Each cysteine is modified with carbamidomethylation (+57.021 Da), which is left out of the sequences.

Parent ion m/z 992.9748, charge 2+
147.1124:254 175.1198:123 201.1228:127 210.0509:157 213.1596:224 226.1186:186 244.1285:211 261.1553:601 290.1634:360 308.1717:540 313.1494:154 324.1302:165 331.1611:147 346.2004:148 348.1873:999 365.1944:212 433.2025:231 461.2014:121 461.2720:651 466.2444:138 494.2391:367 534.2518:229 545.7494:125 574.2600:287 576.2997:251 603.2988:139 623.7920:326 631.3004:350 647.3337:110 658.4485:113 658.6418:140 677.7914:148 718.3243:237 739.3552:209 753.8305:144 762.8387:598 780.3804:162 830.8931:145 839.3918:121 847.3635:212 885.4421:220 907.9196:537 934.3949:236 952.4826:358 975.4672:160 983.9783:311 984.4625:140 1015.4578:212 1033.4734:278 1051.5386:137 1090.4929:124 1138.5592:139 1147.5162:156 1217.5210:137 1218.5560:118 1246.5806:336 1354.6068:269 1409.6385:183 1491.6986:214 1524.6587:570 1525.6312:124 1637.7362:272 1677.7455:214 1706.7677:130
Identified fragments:
147.11 → y1
261.16 → y2
348.19 → y3
461.27 → y4
576.30 → y5
739.36 → y6
952.48 → y9
1051.54 → y10
1138.56 → y11
1491.70 → y14
1677.75 → y16
839.39 → y16^2
907.92 → y17^2
308.17 → b3
365.19 → b4
494.24 → b5
631.30 → b6
718.32 → b7
847.36 → b8
934.39 → b9
1033.47 → b10
1090.49 → b11
545.75 → b11^2
1147.52 → b12
574.26 → b12^2
1246.58 → b13
623.79 → b13^2
1409.64 → b14
1524.66 → b15
762.84 → b15^2
1637.74 → b16
244.13 → y2-NH3
331.16 → y3-NH3
290.16 → b3-H2O
1015.46 → b10-H2O
753.83 → b15-H2O^2
1706.77 → b17-H2O
603.30 → a6
983.98 → precursor-H2O^2
984.46 → precursor-NH3^2
201.12 → internal IS
324.13 → internal HGE
Suggested sequence: GIHGEHSESVGGVYDISNK
Confidence: 99%
PTMs: none; Backbone bonds with an ion: 17 of 18; Protein: arginine kinase (CELE_W10C8.5, O45011); Protein's organism: Caenorhabditis elegans; Precursor neutral mass: 1983.935 Da; Order taken from the database: G1-I2

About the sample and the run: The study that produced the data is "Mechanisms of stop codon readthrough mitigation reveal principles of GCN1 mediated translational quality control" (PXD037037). The study covers Caenorhabditis elegans and Homo sapiens. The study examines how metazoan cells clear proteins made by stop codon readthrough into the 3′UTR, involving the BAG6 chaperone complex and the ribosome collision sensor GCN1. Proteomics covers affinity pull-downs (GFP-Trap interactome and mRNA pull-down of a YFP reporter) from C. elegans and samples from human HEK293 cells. The sample was digested using trypsin. Mass spectrometer Q Exactive HF, fragmentation HCD.